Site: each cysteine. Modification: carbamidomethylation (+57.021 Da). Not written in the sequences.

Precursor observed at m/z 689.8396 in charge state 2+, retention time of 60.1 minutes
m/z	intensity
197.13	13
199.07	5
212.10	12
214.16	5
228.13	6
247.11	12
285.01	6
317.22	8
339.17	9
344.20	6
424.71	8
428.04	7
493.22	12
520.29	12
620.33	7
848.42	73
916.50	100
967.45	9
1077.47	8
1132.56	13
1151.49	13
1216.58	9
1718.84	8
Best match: VM[Oxidation]TDPIADMLTR [very likely]
Modified residues: oxidation on M2 | Calculated monoisotopic mass: 1377.6632 Da | Intensity explained: 38% | Cleavages seen: 3 of 11 | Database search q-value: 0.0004 | Order taken from the database: V1-M2, T3-D4, P5-D8, M9-R12
What each peak is: y8 at 916.50 | y10 at 1132.56 | y4 at 520.29 | b2 at 247.11

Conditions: Proteomics-type runs of Bacillus samples. Experimental condition: organism: Bacillus sp. Digestion of the proteins employed trypsin.